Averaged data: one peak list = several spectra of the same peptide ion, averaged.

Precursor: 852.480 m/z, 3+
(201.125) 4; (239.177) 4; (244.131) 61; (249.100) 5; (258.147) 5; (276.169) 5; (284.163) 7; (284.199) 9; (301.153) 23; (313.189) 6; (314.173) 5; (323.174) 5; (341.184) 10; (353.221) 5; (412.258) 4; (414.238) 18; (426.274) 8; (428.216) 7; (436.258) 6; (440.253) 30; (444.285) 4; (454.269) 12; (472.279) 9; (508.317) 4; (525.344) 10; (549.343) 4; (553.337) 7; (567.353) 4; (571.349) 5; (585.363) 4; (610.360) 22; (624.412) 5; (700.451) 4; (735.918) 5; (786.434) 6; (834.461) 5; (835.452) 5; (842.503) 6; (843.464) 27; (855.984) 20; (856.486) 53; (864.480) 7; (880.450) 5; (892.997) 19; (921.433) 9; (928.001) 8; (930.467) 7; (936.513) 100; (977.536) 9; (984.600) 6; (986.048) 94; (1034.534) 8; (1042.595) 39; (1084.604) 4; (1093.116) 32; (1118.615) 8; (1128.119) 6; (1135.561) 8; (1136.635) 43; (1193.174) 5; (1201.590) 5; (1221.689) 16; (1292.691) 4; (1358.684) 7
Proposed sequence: IGLSTLVSVNTTNRDGQVLANKVR
Probability correct: 0.99
Matched intensity: 56%
Source protein: Multidrug export protein EmrA (emrA, P27303)
Order not fixed by the main ion series: N10-T11, T12-D15, G16-V18, L19-R24
Ions assigned:
mz,ion
201.125,int(LS)
258.147,int(GLS)
284.199,b3
301.153,int(SVN)
353.221,b4-H2O
412.258,int(QVLA)
444.285,a5
454.269,b5-H2O
472.279,b5
567.353,b6-H2O
585.363,b6
700.451,y6
735.918,y13^2+
786.434,b15^2+
834.461,y15-H2O^2+
843.464,y15^2+
892.997,y16^2+
928.001,y17-NH3^2+
936.513,y17^2+
977.536,y18-NH3^2+
986.048,y18^2+
1042.595,y19^2+
1084.604,y20-NH3^2+
1093.116,y20^2+
1128.119,y21-NH3^2+
1136.635,y21^2+
1193.174,y22^2+
1221.689,y23^2+

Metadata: Sample source (organism): Escherichia coli. The method of fragmentation was HCD.